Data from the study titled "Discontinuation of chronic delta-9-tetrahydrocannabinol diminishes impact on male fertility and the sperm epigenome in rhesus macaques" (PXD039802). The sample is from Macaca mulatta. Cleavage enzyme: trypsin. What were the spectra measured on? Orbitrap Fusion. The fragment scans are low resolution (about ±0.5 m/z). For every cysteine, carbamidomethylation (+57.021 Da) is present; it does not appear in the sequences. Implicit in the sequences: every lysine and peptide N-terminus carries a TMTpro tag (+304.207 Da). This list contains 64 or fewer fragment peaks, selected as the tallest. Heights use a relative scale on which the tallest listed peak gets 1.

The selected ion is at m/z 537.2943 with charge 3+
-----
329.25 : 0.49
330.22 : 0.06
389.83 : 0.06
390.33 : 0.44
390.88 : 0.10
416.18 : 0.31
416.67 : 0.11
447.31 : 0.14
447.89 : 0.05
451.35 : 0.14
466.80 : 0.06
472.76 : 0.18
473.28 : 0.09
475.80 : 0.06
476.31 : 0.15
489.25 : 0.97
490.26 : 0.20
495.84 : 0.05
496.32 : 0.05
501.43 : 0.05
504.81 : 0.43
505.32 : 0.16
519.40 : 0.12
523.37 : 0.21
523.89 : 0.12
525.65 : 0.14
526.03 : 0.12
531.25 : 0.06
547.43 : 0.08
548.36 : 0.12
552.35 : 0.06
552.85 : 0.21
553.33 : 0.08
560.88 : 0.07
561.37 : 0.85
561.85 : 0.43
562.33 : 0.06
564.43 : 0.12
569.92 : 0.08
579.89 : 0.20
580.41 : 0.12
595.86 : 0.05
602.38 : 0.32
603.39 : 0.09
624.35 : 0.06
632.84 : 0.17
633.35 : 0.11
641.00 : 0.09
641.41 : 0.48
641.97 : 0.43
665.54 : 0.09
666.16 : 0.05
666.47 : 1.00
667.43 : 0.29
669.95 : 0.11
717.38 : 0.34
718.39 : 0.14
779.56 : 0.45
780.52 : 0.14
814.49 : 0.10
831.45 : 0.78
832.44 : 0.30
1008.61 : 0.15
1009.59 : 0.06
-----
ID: LTFINDLCGPR
Match probability: 99%
Next best: n/a
Chemical formula: C65[13C]7H117N17[15N]2O20S | Calculated mass: 1608.8619 Da | Error: -0.5 ppm | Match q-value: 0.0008 | Protein: Extracellular matrix protein 1 (ECM1, A0A5K1UPK1) | Taxon: Macaca mulatta | Neutral mass: 1608.861 Da
Labelled peaks: 329.25 is y3 | 390.33 is a1 | 416.18 is y7++ | 447.31 is b5++ | 472.76 is y8++ | 489.25 is y4 | 490.26 is y4 isotope | 495.84 is b6-H2O++ | 501.43 is b2-H2O | 504.81 is b6++ | 519.40 is b2 | 552.35 is b7-H2O++ | 561.37 is b7++ | 602.38 is y5 | 603.39 is y5 isotope | 641.41 is b8++ | 666.47 is b3 | 667.43 is b3 isotope | 669.95 is b9++ | 717.38 is y6 | 779.56 is b4 | 780.52 is b4 isotope | 831.45 is y7 | 832.44 is y7 isotope | 1008.61 is b6 | 1009.59 is b6 isotope